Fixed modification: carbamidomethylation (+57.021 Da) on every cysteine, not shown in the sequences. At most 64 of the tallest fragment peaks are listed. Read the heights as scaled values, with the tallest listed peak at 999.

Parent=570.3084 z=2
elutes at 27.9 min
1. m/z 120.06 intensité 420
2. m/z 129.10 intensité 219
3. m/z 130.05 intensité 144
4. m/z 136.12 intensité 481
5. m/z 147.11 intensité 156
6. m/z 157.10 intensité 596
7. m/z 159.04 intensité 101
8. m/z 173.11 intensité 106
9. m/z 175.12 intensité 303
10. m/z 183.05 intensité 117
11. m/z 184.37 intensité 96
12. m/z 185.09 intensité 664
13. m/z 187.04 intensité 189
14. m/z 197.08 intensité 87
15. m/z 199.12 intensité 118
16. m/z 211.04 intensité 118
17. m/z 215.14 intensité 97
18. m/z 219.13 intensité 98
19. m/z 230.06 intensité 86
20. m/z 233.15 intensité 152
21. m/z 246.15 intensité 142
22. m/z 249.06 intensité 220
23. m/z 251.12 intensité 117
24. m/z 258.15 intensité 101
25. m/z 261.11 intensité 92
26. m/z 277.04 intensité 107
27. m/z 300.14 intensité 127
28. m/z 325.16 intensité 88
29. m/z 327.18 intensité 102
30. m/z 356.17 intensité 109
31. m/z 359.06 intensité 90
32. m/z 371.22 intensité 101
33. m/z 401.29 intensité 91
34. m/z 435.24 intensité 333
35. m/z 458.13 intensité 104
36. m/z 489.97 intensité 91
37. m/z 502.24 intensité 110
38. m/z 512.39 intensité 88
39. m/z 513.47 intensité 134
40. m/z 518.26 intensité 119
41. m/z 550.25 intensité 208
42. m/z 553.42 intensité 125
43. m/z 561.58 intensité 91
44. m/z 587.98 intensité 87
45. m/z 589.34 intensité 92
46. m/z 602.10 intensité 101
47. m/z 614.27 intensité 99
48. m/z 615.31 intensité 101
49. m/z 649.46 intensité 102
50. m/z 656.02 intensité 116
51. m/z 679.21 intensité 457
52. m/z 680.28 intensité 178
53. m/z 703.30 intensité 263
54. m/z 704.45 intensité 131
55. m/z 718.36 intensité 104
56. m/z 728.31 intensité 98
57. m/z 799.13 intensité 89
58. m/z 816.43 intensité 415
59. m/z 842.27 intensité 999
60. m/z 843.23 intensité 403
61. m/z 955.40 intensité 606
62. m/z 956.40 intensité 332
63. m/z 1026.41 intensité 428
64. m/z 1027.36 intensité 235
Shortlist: {"IAIYEDFLR": "near certain"}
PTMs: none; Chemical formula: C54H82N12O15; Calculated monoisotopic mass: 1138.6023 Da; Precursor error: -0.0 ppm; Share of listed intensity explained: 52%; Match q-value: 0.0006; Residues whose order the peaks leave open: F7-L8
Fragment annotation:
1. m/z 120.06 intensité 420 "F immonium"
2. m/z 129.10 intensité 219 "unassigned"
3. m/z 130.05 intensité 144 "unassigned"
4. m/z 136.12 intensité 481 "Y immonium"
5. m/z 147.11 intensité 156 "unassigned"
6. m/z 157.10 intensité 596 "a2"
7. m/z 159.04 intensité 101 "unassigned"
8. m/z 173.11 intensité 106 "unassigned"
9. m/z 175.12 intensité 303 "y1"
10. m/z 183.05 intensité 117 "unassigned"
11. m/z 184.37 intensité 96 "unassigned"
12. m/z 185.09 intensité 664 "b2"
13. m/z 187.04 intensité 189 "unassigned"
14. m/z 197.08 intensité 87 "unassigned"
15. m/z 199.12 intensité 118 "unassigned"
16. m/z 211.04 intensité 118 "unassigned"
17. m/z 215.14 intensité 97 "unassigned"
18. m/z 219.13 intensité 98 "unassigned"
19. m/z 230.06 intensité 86 "unassigned"
20. m/z 233.15 intensité 152 "unassigned"
21. m/z 246.15 intensité 142 "unassigned"
22. m/z 249.06 intensité 220 "unassigned"
23. m/z 251.12 intensité 117 "unassigned"
24. m/z 258.15 intensité 101 "unassigned"
25. m/z 261.11 intensité 92 "unassigned"
26. m/z 277.04 intensité 107 "unassigned"
27. m/z 300.14 intensité 127 "unassigned"
28. m/z 325.16 intensité 88 "unassigned"
29. m/z 327.18 intensité 102 "unassigned"
30. m/z 356.17 intensité 109 "unassigned"
31. m/z 359.06 intensité 90 "unassigned"
32. m/z 371.22 intensité 101 "unassigned"
33. m/z 401.29 intensité 91 "unassigned"
34. m/z 435.24 intensité 333 "y3"
35. m/z 458.13 intensité 104 "unassigned"
36. m/z 489.97 intensité 91 "unassigned"
37. m/z 502.24 intensité 110 "unassigned"
38. m/z 512.39 intensité 88 "unassigned"
39. m/z 513.47 intensité 134 "unassigned"
40. m/z 518.26 intensité 119 "unassigned"
41. m/z 550.25 intensité 208 "y4"
42. m/z 553.42 intensité 125 "unassigned"
43. m/z 561.58 intensité 91 "unassigned"
44. m/z 587.98 intensité 87 "unassigned"
45. m/z 589.34 intensité 92 "unassigned"
46. m/z 602.10 intensité 101 "unassigned"
47. m/z 614.27 intensité 99 "unassigned"
48. m/z 615.31 intensité 101 "unassigned"
49. m/z 649.46 intensité 102 "unassigned"
50. m/z 656.02 intensité 116 "unassigned"
51. m/z 679.21 intensité 457 "y5"
52. m/z 680.28 intensité 178 "y5 M+1"
53. m/z 703.30 intensité 263 "unassigned"
54. m/z 704.45 intensité 131 "unassigned"
55. m/z 718.36 intensité 104 "unassigned"
56. m/z 728.31 intensité 98 "unassigned"
57. m/z 799.13 intensité 89 "unassigned"
58. m/z 816.43 intensité 415 "unassigned"
59. m/z 842.27 intensité 999 "y6"
60. m/z 843.23 intensité 403 "y6 M+1"
61. m/z 955.40 intensité 606 "y7"
62. m/z 956.40 intensité 332 "y7 M+1"
63. m/z 1026.41 intensité 428 "y8"
64. m/z 1027.36 intensité 235 "y8 M+1"

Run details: The study covers Drosophila melanogaster and Homo sapiens. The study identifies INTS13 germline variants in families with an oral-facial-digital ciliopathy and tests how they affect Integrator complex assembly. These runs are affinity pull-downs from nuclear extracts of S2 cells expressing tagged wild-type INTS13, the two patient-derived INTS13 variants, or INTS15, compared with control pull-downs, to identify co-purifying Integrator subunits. Digest: trypsin. The peptides were measured on Orbitrap Fusion. Fragment tolerance: 0.5 m/z.